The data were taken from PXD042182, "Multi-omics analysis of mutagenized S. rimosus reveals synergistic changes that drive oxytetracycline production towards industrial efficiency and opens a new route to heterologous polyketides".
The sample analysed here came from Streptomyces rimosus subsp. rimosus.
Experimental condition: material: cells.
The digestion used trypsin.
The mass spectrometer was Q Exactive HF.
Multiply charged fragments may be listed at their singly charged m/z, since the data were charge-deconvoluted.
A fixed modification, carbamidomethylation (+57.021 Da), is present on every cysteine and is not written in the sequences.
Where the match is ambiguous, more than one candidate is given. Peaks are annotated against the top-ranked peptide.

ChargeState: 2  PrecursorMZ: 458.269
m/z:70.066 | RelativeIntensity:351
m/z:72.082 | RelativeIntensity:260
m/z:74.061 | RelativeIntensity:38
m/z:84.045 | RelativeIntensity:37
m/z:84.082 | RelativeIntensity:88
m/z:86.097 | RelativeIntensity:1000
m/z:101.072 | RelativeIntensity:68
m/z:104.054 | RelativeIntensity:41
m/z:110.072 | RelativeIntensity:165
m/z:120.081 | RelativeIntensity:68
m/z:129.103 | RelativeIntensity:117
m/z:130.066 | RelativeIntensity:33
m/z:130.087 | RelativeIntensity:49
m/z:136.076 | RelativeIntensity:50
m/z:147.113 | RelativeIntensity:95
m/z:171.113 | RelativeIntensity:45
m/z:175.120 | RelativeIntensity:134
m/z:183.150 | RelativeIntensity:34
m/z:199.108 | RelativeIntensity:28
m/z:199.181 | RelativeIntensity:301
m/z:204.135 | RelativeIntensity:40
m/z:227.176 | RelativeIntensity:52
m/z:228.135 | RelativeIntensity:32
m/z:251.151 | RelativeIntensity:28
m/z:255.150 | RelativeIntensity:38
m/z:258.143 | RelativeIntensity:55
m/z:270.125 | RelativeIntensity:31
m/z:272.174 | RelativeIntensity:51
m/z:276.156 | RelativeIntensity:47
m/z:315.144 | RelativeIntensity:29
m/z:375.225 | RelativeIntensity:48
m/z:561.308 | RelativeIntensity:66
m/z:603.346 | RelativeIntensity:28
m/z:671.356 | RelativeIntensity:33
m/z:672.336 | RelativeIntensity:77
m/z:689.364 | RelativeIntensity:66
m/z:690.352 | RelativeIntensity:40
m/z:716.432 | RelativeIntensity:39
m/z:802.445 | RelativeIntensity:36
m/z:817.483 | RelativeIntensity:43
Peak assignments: y1 +K = 147.113, y2 +E = 276.156, y3 +V = 375.225, y4 +W = 561.308, y5 +Q = 689.364, y6 +I = 802.445, b2 +LI = 227.176, y1-H2O = 129.103, y1-NH3 = 130.087, y2-H2O = 258.143, y5-H2O = 671.356, y5-NH3 = 672.336, a2 = 199.181, internal QW = 315.144, imm. V = 72.082, imm. E-H2O = 84.045, imm. K-NH3 = 84.082, imm. L/I = 86.097, imm. Q = 101.072
Hits: {"LIQWVEK": 0.99}
PTMs: none | Molecular formula: C44H70N10O11 | Explained intensity: 65% | Bond coverage: 6 of 6 | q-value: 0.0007 | Protein match: Trehalase (SRIMR7_32315, A0ABY3Z963) | Organism: Streptomyces rimosus